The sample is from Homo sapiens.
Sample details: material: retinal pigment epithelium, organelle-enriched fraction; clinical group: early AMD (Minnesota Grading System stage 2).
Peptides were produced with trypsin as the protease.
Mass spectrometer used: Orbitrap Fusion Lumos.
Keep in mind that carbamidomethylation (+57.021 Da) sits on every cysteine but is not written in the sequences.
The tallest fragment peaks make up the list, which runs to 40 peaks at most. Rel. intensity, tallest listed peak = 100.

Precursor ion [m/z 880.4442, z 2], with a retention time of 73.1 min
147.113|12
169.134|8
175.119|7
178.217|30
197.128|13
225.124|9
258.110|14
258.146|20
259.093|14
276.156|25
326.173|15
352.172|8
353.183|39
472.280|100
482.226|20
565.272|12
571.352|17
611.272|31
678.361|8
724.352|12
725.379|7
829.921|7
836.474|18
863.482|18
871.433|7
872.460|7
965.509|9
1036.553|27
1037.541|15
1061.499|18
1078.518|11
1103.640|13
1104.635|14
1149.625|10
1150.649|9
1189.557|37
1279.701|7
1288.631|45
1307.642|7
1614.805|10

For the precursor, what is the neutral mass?
The neutral mass is 1758.874 Da, from (m/z − 1.00728) × 2.

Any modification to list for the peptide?
Affirmative: cyclisation to pyroglutamate on the N-terminus.

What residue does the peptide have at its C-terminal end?
K, that is, lysine.

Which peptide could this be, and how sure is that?
(-17.03)-QLQEELAEHQVPVEK
ID confidence: 0.99

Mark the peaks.
  147.113 y1+
  197.128 a2+
  225.124 b2+
  258.110 internal-QE
  258.146 y2-H2O+
  259.093 internal-EE
  276.156 y2+
  326.173 internal-PVE
  353.183 b3+
  472.280 y4+
  482.226 b4+
  571.352 y5+
  611.272 b5+
  724.352 b6+
  836.474 y7+
  871.433 parent-H2O++
  965.509 y8+
  1036.553 y9+
  1061.499 b9+
  1149.625 y10+
  1189.557 b10+
  1288.631 b11+

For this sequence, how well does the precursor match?
By calculation the m/z is 880.4467, which means an error of -2.8 ppm.

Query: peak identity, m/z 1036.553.
m/z: 1036.553 | Ion: y9+ | Description: the last 9 residues (AEHQVPVEK), charge 1+